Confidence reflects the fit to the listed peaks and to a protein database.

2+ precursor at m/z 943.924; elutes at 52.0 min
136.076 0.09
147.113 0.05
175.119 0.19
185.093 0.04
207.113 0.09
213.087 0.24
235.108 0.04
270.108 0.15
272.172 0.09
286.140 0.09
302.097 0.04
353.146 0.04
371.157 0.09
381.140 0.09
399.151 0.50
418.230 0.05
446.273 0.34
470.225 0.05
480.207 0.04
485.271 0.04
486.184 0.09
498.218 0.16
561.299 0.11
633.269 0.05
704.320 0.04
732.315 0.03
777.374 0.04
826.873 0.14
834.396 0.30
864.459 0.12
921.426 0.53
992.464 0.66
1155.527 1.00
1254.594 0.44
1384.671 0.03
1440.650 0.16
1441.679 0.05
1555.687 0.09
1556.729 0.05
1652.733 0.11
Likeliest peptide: FSPDGEVYASGSEDGTLR, confident
PTMs: none | Formula: C80H119N21O32 | Calculated mass: 1885.8330 Da | Backbone bonds with an ion: 12 of 17 | Observed mass: 1885.833 Da | Residues whose order the peaks leave open: F1-S2, G5-E6, S12-E13, G15-L17
Fragment assignments: 175.119 = y1 | 446.273 = y4 | 561.299 = y5 | 777.374 = y7 | 834.396 = y8 | 921.426 = y9 | 992.464 = y10 | 1155.527 = y11 | 1254.594 = y12 | 1440.650 = y14 | 1555.687 = y15 | 1652.733 = y16 | 826.873 = y16++ | 235.108 = b2 | 732.315 = b7 | 207.113 = a2 | 704.320 = a7 | 185.093 = internal SP | 213.087 = internal PD | 270.108 = internal PDG | 286.140 = internal GEV | 302.097 = internal DGE | 399.151 = internal PDGE | 498.218 = internal PDGEV | 136.076 = Y immonium

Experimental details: This sample is of Dreissena polymorpha origin. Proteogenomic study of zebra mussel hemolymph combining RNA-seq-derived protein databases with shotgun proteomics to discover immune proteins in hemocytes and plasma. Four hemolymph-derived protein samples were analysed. Digestion enzyme: trypsin. The experiment used Q Exactive as its mass spectrometer.